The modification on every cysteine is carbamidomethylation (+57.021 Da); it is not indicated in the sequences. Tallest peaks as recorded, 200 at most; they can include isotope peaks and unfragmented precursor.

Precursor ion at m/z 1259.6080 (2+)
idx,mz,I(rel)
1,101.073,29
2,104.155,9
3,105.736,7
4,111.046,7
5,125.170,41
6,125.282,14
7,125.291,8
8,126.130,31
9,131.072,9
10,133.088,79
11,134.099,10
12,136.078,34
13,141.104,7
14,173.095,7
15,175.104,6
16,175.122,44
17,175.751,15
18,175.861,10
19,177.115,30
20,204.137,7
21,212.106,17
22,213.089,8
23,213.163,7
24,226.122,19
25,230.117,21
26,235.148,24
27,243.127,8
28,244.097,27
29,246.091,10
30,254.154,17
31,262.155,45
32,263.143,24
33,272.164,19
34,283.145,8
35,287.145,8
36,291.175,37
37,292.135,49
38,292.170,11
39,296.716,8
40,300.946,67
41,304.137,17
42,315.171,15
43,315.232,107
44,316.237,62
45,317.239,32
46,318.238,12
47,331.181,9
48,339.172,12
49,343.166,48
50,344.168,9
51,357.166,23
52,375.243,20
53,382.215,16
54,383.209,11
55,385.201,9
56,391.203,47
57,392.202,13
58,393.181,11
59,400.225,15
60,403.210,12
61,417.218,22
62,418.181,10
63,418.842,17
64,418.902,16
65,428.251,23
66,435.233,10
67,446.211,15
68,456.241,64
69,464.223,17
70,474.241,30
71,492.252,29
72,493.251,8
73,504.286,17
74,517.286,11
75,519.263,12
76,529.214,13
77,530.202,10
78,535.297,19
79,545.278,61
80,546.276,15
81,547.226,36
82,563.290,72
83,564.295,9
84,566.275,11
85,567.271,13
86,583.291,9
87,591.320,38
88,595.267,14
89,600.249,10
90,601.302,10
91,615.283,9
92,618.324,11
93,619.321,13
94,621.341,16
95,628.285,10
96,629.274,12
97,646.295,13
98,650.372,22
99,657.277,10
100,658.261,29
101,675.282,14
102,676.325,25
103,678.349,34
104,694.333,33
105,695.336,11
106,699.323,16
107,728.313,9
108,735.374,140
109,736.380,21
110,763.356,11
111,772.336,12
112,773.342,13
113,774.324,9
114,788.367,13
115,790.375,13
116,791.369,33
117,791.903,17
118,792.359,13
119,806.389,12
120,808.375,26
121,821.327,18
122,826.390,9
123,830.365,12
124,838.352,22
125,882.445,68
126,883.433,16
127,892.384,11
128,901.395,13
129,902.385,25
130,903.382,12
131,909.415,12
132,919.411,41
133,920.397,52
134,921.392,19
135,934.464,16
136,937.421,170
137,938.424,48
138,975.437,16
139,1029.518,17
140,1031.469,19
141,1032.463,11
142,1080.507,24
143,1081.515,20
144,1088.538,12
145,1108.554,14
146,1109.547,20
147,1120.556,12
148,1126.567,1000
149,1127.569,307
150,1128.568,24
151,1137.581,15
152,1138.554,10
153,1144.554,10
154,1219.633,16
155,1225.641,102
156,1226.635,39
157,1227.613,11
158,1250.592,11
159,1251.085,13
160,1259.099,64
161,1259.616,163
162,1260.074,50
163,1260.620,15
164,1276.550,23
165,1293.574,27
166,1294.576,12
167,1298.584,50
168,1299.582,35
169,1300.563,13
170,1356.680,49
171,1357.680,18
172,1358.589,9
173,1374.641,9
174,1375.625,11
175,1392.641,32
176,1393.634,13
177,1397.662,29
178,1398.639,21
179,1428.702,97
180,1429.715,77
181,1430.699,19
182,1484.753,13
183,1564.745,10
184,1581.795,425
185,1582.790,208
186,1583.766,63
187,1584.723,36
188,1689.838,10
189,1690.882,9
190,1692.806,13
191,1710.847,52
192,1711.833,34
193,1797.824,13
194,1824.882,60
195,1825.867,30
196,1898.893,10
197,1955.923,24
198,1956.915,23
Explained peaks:
1126.567 y(10)
1581.795 y(14)
1127.569 y(10) iso1
1582.790 y(14) iso1
937.421 b(8)
1259.616 precursor 2+
735.374 y(7)
1225.641 y(11)
563.290 b(5)
882.445 y(8)
545.278 b(5)-H2O
1824.882 y(16)
1710.847 y(15)
920.397 b(8)-NH3
292.135 int. YQ
1356.680 y(12)
938.424 b(8) iso1
391.203 b(3)
262.155 y(2)
175.122 y(1)
919.411 b(8)-H2O
1226.635 y(11) iso1
591.320 y(5)
678.349 y(6)
136.078 Y immonium
694.333 b(6)
1392.641 b(12)
474.241 b(4)-H2O
101.073 Q immonium
492.252 b(4)
1293.574 b(11)
244.097 int. NE
808.375 b(7)
676.325 b(6)-H2O
235.148 a(2)
1128.568 y(10) iso2
1955.923 y(17)
263.143 b(2)
1956.915 y(17) iso1
357.166 int. PQM
1276.550 b(11)-NH3
230.117 int. QT
736.380 y(7) iso1
375.243 y(3)
1109.547 y(10)-NH3
535.297 a(5)
226.122 int. PQ
921.392 b(8)-NH3 iso1
1357.680 y(12) iso1
212.106 int. QT-H2O
464.223 int. YQTA
304.137 int. TAM
504.286 y(4)
1029.518 y(9)
1108.554 y(10)-H2O
392.202 int. PFF
1251.085 precursor-H2O 2+ iso1
1484.753 y(13)
1393.634 b(12) iso1
1294.576 b(11) iso1
1250.592 precursor-H2O 2+
393.181 int. YQT
695.336 b(6) iso1
1375.625 b(12)-NH3
418.181 int. TAMN
564.295 b(5) iso1
1374.641 b(12)-H2O
493.251 b(4) iso1
173.095 int. TA
Sequence: VYQTAMNEPQMVPFFGSSELSR
Match probability: 99%
Mods: none; Molecular formula: C111H168N28O35S2; From protein: Protein DltD (dltD, A0AAW8RDK0); Protein positions: 54-75; Taxon: Carnobacterium divergens; Measured neutral mass: 2517.201 Da

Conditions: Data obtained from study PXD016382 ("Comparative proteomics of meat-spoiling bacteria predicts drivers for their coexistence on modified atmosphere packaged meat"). Sample details: material: bacterial cells; medium: meat simulation medium; time: exponential growth phase. The proteins underwent trypsin digestion. Run on Q Exactive HF-X, fragmented with HCD.